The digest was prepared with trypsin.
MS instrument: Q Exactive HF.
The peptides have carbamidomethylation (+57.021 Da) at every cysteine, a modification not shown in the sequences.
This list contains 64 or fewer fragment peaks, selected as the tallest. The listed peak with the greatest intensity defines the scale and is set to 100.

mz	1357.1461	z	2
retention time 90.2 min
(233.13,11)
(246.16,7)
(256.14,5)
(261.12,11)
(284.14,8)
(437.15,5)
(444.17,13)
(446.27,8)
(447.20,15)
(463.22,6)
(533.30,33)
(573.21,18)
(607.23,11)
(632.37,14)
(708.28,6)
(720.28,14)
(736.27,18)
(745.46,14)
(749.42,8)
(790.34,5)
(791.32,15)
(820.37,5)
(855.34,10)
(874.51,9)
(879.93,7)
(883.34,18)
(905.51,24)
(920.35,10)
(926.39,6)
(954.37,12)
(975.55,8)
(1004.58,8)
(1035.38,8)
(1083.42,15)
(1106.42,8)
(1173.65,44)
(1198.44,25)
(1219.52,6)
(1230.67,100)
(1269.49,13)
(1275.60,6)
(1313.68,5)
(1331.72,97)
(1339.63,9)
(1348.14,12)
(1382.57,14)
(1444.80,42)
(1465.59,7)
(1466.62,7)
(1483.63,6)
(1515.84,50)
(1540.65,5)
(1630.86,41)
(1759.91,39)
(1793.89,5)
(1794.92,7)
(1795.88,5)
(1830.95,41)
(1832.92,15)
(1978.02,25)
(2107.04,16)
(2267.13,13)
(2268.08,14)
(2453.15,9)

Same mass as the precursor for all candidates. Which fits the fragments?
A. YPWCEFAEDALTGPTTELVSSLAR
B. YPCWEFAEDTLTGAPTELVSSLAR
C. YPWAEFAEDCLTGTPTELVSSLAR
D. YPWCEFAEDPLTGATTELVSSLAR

Answer: A (YPWCEFAEDALTGPTTELVSSLAR).

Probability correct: 99%
Interpreted peaks: 233.13 = a2 | 246.16 = y2 | 256.14 = internal PW-CO | 261.12 = b2 | 284.14 = internal PW | 437.15 = internal CEF | 444.17 = internal PWC | 446.27 = y4 | 447.20 = b3 | 533.30 = y5 | 573.21 = internal PWCE | 607.23 = b4 | 632.37 = y6 | 708.28 = a5 | 720.28 = internal PWCEF | 736.27 = b5 | 745.46 = y7 | 749.42 = y15-H2O^2+ | 791.32 = internal PWCEFA | 855.34 = a6 | 874.51 = y8 | 883.34 = b6 | 926.39 = a7 | 954.37 = b7 | 975.55 = y9 | 1083.42 = b8 | 1173.65 = y11 | 1198.44 = b9 | 1230.67 = y12 | 1269.49 = b10 | 1275.60 = y23^2+ | 1331.72 = y13 | 1348.14 = precursor-H2O^2+ | 1382.57 = b11 | 1444.80 = y14 | 1465.59 = b12-H2O | 1483.63 = b12 | 1515.84 = y15 | 1540.65 = b13 | 1630.86 = y16 | 1759.91 = y17 | 1830.95 = y18 | 1978.02 = y19 | 2107.04 = y20 | 2267.13 = y21 | 2453.15 = y22